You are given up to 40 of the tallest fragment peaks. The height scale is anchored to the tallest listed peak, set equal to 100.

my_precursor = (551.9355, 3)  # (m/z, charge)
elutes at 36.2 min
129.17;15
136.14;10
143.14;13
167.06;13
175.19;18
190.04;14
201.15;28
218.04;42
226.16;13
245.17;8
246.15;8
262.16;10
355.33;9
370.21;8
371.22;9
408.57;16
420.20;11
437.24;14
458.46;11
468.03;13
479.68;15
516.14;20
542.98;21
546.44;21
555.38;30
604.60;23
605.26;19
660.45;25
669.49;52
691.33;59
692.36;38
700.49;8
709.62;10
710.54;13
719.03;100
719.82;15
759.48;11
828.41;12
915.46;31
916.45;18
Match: GC(+57.02)VEVH(+57.02)SHNAAFIR
Posterior probability: 90%
Also possible: none close
Modified residues: carbamidomethylation on C2 and carbamidomethylation on H6; Monoisotopic mass: 1652.7842 Da; Matched intensity: 55%; Bonds covered: 8 of 13; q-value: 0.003; Precursor neutral mass: 1652.785 Da; Order not fixed by the main ion series: G1-C2, N9-I13
Marked peaks: {"y1": 175.19, "y6": 691.33, "y7": 828.41, "y8": 915.46, "y8^2": 458.46, "y9^2": 555.38, "y10^2": 605.26, "y11^2": 669.49, "y12^2": 719.03, "y12^3": 479.68, "b2": 218.04, "b6^2": 370.21, "y11-H2O^2": 660.45, "a2": 190.04, "y8 13C": 916.45}

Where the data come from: Species of origin: Danio rerio. Recorded for this sample: material: extracellular vesicles. Cleaved with trypsin. Fragmentation was carried out by HCD, with LTQ Orbitrap as the instrument. The fragment scans are low resolution (about ±0.5 m/z).